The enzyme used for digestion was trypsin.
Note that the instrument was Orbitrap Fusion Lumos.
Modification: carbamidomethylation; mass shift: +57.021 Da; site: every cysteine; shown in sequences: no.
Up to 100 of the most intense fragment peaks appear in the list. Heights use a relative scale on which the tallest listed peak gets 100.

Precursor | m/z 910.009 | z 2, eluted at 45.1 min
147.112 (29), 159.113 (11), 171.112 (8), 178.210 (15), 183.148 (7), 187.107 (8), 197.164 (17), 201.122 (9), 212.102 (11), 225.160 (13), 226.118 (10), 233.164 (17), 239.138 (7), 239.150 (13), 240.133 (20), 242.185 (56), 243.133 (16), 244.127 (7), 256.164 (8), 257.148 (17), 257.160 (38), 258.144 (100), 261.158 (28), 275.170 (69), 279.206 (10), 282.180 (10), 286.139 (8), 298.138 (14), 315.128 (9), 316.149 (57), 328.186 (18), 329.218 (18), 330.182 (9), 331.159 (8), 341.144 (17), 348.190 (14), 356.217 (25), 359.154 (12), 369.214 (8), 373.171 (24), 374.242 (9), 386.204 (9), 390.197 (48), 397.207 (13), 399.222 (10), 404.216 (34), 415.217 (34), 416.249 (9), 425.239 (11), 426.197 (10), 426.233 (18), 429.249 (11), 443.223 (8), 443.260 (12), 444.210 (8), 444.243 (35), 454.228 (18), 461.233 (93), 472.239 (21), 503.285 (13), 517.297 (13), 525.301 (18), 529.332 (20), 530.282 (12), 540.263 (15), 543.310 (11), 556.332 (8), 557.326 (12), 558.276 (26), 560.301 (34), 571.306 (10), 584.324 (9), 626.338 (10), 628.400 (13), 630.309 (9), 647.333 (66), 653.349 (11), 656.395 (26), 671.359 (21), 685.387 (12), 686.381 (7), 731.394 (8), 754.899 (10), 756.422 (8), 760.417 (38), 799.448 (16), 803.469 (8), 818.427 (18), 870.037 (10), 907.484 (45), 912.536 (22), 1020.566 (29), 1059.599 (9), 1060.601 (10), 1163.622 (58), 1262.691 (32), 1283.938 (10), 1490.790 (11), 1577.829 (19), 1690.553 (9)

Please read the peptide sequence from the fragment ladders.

Charge 2+ and m/z 910.009 put the neutral mass of the precursor at 1818.003 Da.

Start at 19.018 (water plus a proton) and follow the y series from the C-terminus:
y1 147.112: +128.094 = K
y2 275.170: +128.058 = Q
y3 390.197: +115.027 = D
y4 461.233: +71.036 = A
y5 560.301: +99.068 = V
y6 647.333: +87.032 = S
y7 760.417: +113.084 = L/I
y8 907.484: +147.067 = F
y9 1020.566: +113.082 = L/I
y10 1163.622: +143.056 = E(+14.02)
y11 1262.691: +99.069 = V
y13 1490.790: +228.099 = a gap that may be D + L/I, or E + V, or M + P, or N + N (this step gives no order)
y14 1577.829: +87.039 = S
Remaining mass between the last y ion and MH+: 241.18 = a gap that may be K + L/I (this step gives no order)

The b ions, taken from the N-terminus, build up from a proton (1.007):
b2 242.185: +241.178 = a gap that may be K + L/I (this step gives no order)
b3 329.218: +87.033 = S
b4 444.243: +115.025 = D
b5 557.326: +113.083 = L/I
b6 656.395: +99.069 = V
b7 799.448: +143.053 = E(+14.02)
b8 912.536: +113.088 = L/I
b9 1059.599: +147.063 = F

That gives <gap 241.178>SDLVE(me)LFLSVADQK; these steps do not settle the rest. L is written for L/I.

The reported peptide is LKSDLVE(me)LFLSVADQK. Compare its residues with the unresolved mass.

Gap 241.178 -> LK (241.179)
Total: 1818.014 Da calculated, 1818.003 Da from the precursor.

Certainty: 0.90
Matched peaks: y(1) at 147.112 | y(2) at 275.170 | y(3) at 390.197 | y(4) at 461.233 | y(5) at 560.301 | y(6) at 647.333 | y(7) at 760.417 | y(8) at 907.484 | y(9) at 1020.566 | y(10) at 1163.622 | y(11) at 1262.691 | y(13) at 1490.790 | y(14) at 1577.829 | b(2) at 242.185 | b(3) at 329.218 | b(4) at 444.243 | b(5) at 557.326 | b(6) at 656.395 | b(7) at 799.448 | b(8) at 912.536 | b(9) at 1059.599 | y(2)-H2O at 257.160 | y(2)-NH3 at 258.144 | y(3)-NH3 at 373.171 | y(4)-H2O at 443.223 | y(4)-NH3 at 444.210 | y(6)-NH3 at 630.309 | b(2)-NH3 at 225.160 | b(4)-H2O at 426.233 | a(4) at 416.249 | a(5) at 529.332 | a(6) at 628.400 | int(SV-CO) at 159.113 | int(VA) at 171.112 | int(SV) at 187.107 | int(LS) at 201.122 | int(LF-CO) at 233.164 | int(E(me)L-H2O) at 239.138 | int(VE(me)) at 243.133 | int(E(me)L) at 257.148 | int(LF) at 261.158 | int(VAD) at 286.139 | int(SDL-H2O) at 298.138 | int(ADQ) at 315.128 | int(SDL) at 316.149 | int(DLV) at 328.186 | int(FLS-H2O) at 330.182 | int(KSD) at 331.159 | int(FLS) at 348.190 | int(LVE(me)) at 356.217 | int(LFL) at 374.242 | int(E(me)LF-H2O) at 386.204 | int(E(me)LF) at 404.216 | int(SDLV) at 415.217 | int(VE(me)LF) at 503.285 | int(E(me)LFL) at 517.297 | b(9) isotope at 1060.601